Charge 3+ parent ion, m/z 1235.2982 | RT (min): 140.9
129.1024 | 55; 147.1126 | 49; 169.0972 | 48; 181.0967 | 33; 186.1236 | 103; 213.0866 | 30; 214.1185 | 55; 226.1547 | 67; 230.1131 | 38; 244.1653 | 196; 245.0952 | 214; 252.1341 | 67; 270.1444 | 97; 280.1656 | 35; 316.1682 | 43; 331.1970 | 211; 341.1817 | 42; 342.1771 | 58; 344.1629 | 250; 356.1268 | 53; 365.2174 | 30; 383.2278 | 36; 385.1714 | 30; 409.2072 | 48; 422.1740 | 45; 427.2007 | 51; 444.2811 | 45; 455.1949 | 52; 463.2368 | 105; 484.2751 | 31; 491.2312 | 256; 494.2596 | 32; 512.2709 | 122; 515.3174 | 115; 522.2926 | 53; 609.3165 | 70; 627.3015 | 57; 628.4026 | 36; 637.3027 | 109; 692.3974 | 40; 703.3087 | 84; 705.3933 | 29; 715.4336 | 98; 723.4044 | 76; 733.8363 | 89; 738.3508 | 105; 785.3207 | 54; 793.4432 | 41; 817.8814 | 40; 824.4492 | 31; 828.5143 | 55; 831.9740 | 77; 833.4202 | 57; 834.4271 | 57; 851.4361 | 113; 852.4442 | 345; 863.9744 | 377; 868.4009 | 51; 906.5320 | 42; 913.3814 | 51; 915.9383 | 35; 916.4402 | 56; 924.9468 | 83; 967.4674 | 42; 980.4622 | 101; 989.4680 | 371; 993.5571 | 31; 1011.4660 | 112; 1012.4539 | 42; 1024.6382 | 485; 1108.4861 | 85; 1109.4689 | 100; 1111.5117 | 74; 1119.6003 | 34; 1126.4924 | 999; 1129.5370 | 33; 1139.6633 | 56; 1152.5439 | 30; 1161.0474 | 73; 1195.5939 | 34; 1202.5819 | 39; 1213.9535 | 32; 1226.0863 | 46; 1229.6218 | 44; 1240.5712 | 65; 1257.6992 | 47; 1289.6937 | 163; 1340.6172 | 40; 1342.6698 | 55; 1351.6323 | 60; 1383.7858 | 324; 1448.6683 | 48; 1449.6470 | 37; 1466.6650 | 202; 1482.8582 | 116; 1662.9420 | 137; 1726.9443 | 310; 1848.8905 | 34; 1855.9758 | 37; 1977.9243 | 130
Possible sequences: {"NVQTGHTLC[Carbamidomethyl]DPDKPATLEPM[Oxidation]VFPDPVISIAVTPK": "98%"}
Formula: C164H263N41O52S2
Calculated mass: 3702.8637 Da
Bonds covered: 23 of 33
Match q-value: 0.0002
Measured neutral mass: 3702.873 Da
Stretches of unproven order: N1-V2, T4-H6, P11-K13, P14-A15, P19-M20, F22-P23, P25-V26, V31-T32
Ion assignments:
129.1024 → y_1-H2O
147.1126 → y_1
169.0972 → internal-PA
186.1236 → a_2
213.0866 → internal-DP
214.1185 → b_2
226.1547 → y_2-H2O
230.1131 → internal-QT
244.1653 → y_2
245.0952 → internal-PM[Oxidation]
252.1341 → internal-PAT-H2O
270.1444 → internal-PAT
341.1817 → internal-PDK
342.1771 → b_3
344.1629 → internal-PM[Oxidation]V
383.2278 → internal-PATL
409.2072 → internal-PDPV
444.2811 → y_4
491.2312 → internal-PM[Oxidation]VF
512.2709 → internal-PATLE
515.3174 → y_5
522.2926 → internal-PDPVI
628.4026 → y_6
637.3027 → b_6
692.3974 → y_13++
703.3087 → internal-PM[Oxidation]VFPD
715.4336 → y_7
733.8363 → b_13++
738.3508 → b_7
817.8814 → b_15++
828.5143 → y_8
831.9740 → y_16-CH4SO++
833.4202 → b_8-H2O
834.4271 → b_8-H2O 13C
851.4361 → b_8
863.9744 → y_16++
868.4009 → b_16++
915.9383 → b_17-H2O++
916.4402 → b_17-NH3++
924.9468 → b_17++
980.4622 → b_18-H2O++
989.4680 → b_18++
1011.4660 → b_9
1024.6382 → y_10
1108.4861 → b_10-H2O
1109.4689 → b_10-NH3
1111.5117 → b_20++
1119.6003 → y_21++
1126.4924 → b_10
1139.6633 → y_11
1161.0474 → b_21++
1213.9535 → precursor-CH4SO+++
1229.6218 → precursor-NH3+++
1257.6992 → y_24-CH4SO++
1289.6937 → y_24++
1340.6172 → b_24++
1383.7858 → y_13
1448.6683 → b_13-H2O
1449.6470 → b_13-NH3
1466.6650 → b_13
1482.8582 → y_14
1662.9420 → y_16-CH4SO
1726.9443 → y_16
1848.8905 → b_17
1855.9758 → y_17
1977.9243 → b_18

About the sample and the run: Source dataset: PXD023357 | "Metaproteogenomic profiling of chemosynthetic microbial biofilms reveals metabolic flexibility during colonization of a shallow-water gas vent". Conditions of this sample: organism: microbial mat metagenome (Epsilon- and Gammaproteobacteria); material: filamentous microbial biofilm; setting: shallow-water marine gas vent, about 3 m depth; extract: total protein, Laemmli buffer and urea, in-gel trypsin digest; method: label-free nanoLC-MS/MS, C18, Q Exactive HF, data-dependent acquisition. Protein digestion was performed with trypsin.